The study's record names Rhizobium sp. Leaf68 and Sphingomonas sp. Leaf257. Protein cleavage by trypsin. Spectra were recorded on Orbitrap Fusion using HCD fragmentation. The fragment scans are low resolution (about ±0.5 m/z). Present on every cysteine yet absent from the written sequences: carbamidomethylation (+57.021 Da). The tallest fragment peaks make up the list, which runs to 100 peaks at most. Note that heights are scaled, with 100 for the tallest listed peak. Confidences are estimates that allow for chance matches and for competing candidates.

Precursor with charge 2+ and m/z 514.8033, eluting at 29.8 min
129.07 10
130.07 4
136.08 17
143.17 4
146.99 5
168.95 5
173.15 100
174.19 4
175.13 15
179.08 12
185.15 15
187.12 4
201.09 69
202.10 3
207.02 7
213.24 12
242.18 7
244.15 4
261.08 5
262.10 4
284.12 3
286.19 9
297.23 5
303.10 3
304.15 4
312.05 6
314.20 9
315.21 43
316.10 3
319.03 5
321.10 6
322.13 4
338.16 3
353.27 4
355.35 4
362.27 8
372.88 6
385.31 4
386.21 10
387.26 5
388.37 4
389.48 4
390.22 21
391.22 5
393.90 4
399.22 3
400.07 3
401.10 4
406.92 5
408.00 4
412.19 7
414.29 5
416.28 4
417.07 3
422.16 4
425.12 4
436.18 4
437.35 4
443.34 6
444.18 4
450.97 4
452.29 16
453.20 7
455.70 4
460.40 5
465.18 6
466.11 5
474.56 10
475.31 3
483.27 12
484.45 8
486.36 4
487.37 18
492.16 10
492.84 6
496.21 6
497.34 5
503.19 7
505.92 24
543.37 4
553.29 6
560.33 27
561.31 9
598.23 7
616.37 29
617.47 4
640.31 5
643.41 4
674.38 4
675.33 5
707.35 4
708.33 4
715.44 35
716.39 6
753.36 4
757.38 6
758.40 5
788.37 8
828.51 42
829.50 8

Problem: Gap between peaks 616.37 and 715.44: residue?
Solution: The match is valine (V): gap 99.07, residue mass 99.07.

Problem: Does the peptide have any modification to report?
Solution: No, nothing to report.

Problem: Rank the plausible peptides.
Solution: TVIVETAPAK
Match confidence: 99%

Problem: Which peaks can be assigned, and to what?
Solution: 315.21 y3, 386.21 y4, 487.37 y5, 616.37 y6, 715.44 y7, 828.51 y8, 201.09 b2, 314.20 b3, 643.41 b6, 129.07 y1-18, 173.15 a2, 286.19 a3, 385.31 a4, 505.92 parent-18(2+), 617.47 y6+i, 716.39 y7+i, 829.50 y8+i